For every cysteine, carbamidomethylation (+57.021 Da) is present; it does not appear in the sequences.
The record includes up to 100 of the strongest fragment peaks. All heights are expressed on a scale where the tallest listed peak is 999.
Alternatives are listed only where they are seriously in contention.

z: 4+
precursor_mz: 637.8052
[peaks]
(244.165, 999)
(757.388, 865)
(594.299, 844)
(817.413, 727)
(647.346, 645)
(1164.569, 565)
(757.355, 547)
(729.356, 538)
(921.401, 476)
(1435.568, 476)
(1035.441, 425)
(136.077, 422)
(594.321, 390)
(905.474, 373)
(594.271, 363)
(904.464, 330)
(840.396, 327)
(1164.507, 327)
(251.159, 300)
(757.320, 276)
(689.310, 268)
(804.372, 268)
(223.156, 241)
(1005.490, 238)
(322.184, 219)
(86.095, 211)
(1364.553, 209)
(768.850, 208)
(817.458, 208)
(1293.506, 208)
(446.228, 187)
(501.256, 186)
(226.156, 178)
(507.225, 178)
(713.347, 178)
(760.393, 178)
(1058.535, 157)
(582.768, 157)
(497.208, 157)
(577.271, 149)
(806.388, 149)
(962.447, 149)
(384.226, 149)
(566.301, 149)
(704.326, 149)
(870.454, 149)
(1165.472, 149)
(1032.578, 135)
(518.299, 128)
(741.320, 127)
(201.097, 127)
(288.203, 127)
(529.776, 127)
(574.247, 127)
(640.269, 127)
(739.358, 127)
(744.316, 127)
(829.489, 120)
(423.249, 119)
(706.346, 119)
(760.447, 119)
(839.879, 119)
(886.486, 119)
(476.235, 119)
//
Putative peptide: HLATGNYLAAEENPSYKGDASDPK
Conf.: 0.99
Modified residues: none; Chemical formula: C110H166N30O40; Error: +1.5 ppm; Explained intensity: 39%; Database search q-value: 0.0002; From protein: Inositol 1,4,5-trisphosphate-gated calcium channel ITPR3 (ITPR3, Q14573); Location: 308-331; Measured neutral mass: 2547.192 Da; Order not fixed by the main ion series: H1-A3, T4-N6, E12-N13, P14-Y16, G18-A20, S21-D22, P23-K24
Peak assignments: 86.095 imm(L/I), 136.077 imm(Y), 223.156 a2, 226.156 y2-H2O, 244.165 y2, 322.184 b3, 446.228 y4, 577.271 b6-NH3, 594.299 b6, 689.310 y7, 704.326 y13^2+, 739.358 b7-H2O, 757.355 b7, 768.850 y14^2+, 804.372 y15^2+, 817.413 y8, 839.879 y16^2+, 870.454 b8, 962.447 y9-H2O, 1164.569 y11

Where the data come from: The sample analysed here came from Homo sapiens. The digesting enzyme was trypsin. Measurements were performed with TripleTOF 5600 as the instrument.